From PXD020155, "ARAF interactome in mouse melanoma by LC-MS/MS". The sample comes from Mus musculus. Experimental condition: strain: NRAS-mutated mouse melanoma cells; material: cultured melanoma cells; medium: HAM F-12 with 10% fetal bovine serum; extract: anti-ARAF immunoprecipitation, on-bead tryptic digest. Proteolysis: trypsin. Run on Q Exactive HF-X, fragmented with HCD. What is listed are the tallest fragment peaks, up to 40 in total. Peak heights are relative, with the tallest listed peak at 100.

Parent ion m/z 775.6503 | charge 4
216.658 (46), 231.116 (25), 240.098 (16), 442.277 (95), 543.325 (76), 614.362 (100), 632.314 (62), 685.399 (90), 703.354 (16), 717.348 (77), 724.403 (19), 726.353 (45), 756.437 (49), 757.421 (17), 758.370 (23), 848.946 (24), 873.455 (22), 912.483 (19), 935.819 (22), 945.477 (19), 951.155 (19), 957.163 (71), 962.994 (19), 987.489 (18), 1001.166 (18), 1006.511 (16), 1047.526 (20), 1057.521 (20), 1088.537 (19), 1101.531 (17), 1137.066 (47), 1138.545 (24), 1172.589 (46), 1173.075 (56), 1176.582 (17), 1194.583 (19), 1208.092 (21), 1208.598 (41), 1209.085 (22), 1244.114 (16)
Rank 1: VMSTQRVANTSTQTM(+15.99)GPRPAAAAAAATPAVR [99%]
PTMs: oxidation on M15; Theoretical neutral mass: 3098.5713 Da; Explained intensity: 62%; Cleavages seen: 15 of 30; Protein match: Polyadenylate-binding protein 1 (Pabpc1, P29341); Taxon: Mus musculus; Precursor neutral mass: 3098.572 Da; Order not fixed by the main ion series: V1-M2, S3-R6, V7-A8, Q13-M15, G16-A21, P28-R31
Ions assigned: {"b2+": 231.116, "y4+": 442.277, "y5+": 543.325, "y6+": 614.362, "y7+": 685.399, "b6+": 703.354, "y16++": 724.403, "y8+": 756.437, "b22+++": 758.370, "b8+": 873.455, "y19++": 912.483, "y29+++": 957.163, "y20++": 962.994, "b9+": 987.489, "y21++": 1006.511, "b20-NH3++": 1057.521, "b10+": 1088.537, "b21++": 1101.531, "b22++": 1137.066, "b23++": 1172.589, "b24++": 1208.092, "b24++ isotope": 1208.598}